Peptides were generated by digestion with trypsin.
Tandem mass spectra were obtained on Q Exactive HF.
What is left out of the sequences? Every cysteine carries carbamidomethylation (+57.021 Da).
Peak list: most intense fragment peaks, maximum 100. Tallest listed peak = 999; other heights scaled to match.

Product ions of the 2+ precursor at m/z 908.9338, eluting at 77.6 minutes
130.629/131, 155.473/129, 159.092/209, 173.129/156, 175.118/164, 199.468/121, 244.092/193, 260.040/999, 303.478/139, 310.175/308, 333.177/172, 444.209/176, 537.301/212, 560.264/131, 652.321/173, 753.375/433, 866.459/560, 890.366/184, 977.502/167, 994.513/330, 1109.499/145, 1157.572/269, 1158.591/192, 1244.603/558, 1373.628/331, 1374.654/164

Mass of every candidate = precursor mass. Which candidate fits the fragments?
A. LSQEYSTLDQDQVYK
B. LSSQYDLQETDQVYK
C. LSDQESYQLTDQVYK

The peptide is LSDQESYQLTDQVYK (C).

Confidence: near certain, 99%
Peak labels: y7+ (866.46), y10+ (1244.60), y6+ (753.38), y8+ (994.51), y2+ (310.18), y9+ (1157.57), y4+ (537.30), internal DQ (244.09), b4+ (444.21), y5+ (652.32), y8-NH3+ (977.50), a2+ (173.13)